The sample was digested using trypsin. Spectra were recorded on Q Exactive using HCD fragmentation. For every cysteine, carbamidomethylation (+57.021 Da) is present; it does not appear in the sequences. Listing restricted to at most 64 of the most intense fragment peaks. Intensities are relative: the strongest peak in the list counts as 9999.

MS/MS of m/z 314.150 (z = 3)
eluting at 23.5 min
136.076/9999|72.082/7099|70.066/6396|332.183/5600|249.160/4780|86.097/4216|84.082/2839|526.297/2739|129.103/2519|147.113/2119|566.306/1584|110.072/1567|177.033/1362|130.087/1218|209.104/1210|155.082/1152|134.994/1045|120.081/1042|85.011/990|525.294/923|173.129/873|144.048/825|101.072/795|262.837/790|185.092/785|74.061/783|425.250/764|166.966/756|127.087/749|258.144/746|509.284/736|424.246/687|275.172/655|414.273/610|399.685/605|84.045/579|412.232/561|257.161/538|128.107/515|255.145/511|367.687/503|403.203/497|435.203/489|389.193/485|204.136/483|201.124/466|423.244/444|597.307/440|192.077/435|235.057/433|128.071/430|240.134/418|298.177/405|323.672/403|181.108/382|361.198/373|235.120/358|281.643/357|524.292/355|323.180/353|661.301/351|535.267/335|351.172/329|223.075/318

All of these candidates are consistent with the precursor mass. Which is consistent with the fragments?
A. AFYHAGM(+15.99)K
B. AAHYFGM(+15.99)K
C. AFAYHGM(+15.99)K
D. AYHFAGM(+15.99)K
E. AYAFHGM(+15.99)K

Answer: B
How many b and y ions match? 4 for A, 6 for B, 4 for C, 4 for D and 4 for E.

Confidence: almost certain
Marked peaks:
74.061  y1 2+
84.082  imm(K-NH3)
110.072  imm(H)
120.081  imm(F)
129.103  y1-H2O
130.087  y1-NH3
136.076  imm(Y)
147.113  y1
351.172  y3
367.687  y6-CH4SO 2+
399.685  y6 2+
403.203  y7-CH4SO 2+
435.203  y7 2+
597.307  y5-CH4SO
661.301  y5